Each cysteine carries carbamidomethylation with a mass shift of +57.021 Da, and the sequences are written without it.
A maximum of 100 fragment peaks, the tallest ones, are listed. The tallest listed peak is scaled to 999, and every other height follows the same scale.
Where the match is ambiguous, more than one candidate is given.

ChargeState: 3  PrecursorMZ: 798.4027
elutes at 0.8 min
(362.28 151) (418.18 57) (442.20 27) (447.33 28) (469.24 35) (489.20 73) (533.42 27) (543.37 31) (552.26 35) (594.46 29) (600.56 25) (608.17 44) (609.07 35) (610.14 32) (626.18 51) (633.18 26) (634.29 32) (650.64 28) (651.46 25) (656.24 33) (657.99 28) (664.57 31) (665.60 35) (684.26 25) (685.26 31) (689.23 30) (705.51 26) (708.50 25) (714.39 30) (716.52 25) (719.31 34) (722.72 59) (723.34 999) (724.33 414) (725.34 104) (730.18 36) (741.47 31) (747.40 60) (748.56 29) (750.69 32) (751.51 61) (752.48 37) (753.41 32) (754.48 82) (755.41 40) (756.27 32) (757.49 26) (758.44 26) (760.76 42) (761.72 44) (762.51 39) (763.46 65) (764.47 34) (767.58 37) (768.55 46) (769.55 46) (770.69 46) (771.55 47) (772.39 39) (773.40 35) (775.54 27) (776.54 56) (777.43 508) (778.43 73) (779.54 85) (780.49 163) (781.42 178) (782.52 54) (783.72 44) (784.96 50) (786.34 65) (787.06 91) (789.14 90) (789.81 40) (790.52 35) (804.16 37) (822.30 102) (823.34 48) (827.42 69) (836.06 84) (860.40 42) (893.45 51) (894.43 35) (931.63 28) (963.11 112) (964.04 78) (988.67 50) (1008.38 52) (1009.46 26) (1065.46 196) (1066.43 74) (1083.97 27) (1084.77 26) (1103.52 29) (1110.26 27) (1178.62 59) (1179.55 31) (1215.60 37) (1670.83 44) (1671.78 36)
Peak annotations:
- 362.28: y(7)(2+)
- 418.18: y(4)
- 469.24: b(4)
- 489.20: y(5)
- 533.42: y(11)(2+)
- 626.18: y(6)
- 723.34: y(7)
- 724.33: y(7)+i
- 777.43: b(14)-18(2+)
- 786.34: b(14)(2+)
- 822.30: y(8)
- 823.34: y(8)+i
- 827.42: b(7)
- 836.06: b(15)(2+)
- 893.45: y(9)
- 894.43: y(9)+i
- 963.11: y(18)(2+)
- 1065.46: y(11)
- 1066.43: y(11)+i
- 1083.97: y(20)(2+)
- 1178.62: y(12)
- 1179.55: y(12)+i
- 1215.60: b(10)
- 1670.83: b(15)
- 1671.78: b(15)+i
Assignment: ILNKPM[Oxidation]NM[Oxidation]QLLGDAVPHAGGER (0.99)
Elemental formula: C101H169N31O32S2
Precursor mass error: -5.4 ppm
Cleavages seen: 11 of 21
Neutral mass: 2392.186 Da
Stretches of unproven order: N3-K4, P5-N7, M8-L10, G12-D13, G19-R22

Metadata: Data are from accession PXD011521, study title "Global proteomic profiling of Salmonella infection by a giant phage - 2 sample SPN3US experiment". Protein cleavage by trypsin. Acquisition instrument: LTQ Orbitrap Velos. Expect fragment mass errors of up to 0.5 m/z.